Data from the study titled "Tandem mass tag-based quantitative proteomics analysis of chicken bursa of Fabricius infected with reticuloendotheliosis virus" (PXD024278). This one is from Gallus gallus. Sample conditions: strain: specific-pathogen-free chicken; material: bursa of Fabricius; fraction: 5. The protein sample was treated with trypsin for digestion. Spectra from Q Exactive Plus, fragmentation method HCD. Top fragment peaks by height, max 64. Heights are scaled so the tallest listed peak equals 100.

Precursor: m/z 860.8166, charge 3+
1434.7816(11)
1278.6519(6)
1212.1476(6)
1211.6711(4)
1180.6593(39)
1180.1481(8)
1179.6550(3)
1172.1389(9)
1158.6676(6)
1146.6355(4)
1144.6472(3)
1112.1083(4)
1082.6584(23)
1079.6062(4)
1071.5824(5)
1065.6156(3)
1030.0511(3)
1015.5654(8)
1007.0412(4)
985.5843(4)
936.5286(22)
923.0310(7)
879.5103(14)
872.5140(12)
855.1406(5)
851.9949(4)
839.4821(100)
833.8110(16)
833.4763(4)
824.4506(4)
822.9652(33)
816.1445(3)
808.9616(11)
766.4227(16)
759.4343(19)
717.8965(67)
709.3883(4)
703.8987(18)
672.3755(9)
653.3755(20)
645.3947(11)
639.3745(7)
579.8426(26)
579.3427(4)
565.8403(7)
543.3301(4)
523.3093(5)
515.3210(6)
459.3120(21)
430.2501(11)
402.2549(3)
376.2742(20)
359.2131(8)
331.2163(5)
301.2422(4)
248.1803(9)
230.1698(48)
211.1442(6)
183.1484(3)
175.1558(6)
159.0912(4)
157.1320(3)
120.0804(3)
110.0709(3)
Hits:
#1 [TMT6plex]-EALEK[TMT6plex]EFEPLLNWM[Oxidation]K[TMT6plex], 99%
Formula: C111[13C]12H193N22[15N]3O32S
Calculated mass: 2579.4278 Da
Precursor mass error: +0.1 ppm
Explained intensity: 69%
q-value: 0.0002
Residues the ladder does not order: none
Fragment assignments: parent-CH4SO+++ (839.48), b8++ (717.90), whole tag (230.17), b10++ (822.97), b6++ (579.84), y7-CH4SO+ (1082.66), y5+ (936.53), y2-CH4SO+ (459.31), y1+ (376.27), b7++ (653.38), y4-CH4SO+ (759.43), b9++ (766.42), b11++ (879.51), y5-CH4SO+ (872.51), b8+ (1434.78), y3-CH4SO+ (645.39), b2+ (430.25), b4+ (672.38), b1+ (359.21), b5++ (515.32), b6+ (1158.67), parent-NH3+++ (855.14), y2+ (523.31), a1+ (331.22), b3+ (543.33), imm W (159.09), y3+ (709.39), imm F (120.08), a2+ (402.25)